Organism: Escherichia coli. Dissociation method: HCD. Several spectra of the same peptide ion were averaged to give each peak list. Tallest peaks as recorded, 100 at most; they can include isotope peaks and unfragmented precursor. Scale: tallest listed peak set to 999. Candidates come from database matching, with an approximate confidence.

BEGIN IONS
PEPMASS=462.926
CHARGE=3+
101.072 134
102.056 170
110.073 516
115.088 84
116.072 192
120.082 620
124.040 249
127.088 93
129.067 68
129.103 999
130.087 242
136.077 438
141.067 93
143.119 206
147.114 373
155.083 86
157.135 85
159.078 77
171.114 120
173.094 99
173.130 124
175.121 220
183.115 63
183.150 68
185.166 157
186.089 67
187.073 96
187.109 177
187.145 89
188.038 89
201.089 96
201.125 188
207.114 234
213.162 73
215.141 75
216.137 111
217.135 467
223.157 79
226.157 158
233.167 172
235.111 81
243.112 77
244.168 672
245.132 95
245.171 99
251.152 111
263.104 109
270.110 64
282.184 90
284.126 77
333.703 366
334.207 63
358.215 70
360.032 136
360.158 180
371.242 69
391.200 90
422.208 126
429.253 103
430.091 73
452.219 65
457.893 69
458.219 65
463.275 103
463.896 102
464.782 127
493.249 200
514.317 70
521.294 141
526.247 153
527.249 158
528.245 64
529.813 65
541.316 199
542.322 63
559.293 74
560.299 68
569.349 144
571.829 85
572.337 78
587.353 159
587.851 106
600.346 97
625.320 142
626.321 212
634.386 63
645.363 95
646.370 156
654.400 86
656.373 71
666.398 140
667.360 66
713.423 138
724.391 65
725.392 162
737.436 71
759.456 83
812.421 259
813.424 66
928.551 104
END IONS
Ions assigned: 102.056 E immonium, 120.082 F immonium, 129.103 y1-H2O, 130.087 y1-NH3, 147.114 y1, 217.135 a2, 226.157 y2-H2O, 244.168 y2, 245.132 b2, 245.171 y2 13C, 360.158 b3, 464.782 y8(2+), 514.317 y9(2+), 528.245 b5-H2O, 571.829 y10(2+), 572.337 y10(2+) 13C, 600.346 y5, 645.363 y11(2+), 713.423 y6, 928.551 y8
Best candidate: PFDVSKLNELPK [99%]
Monoisotopic mass: 1385.7555 Da
Bond coverage: 8 of 11
From protein: L-asparaginase 2 (ansB, P00805)
Location: 224-235
Protein's organism: Escherichia coli
Order not fixed by the main ion series: S5-K6, N8-L10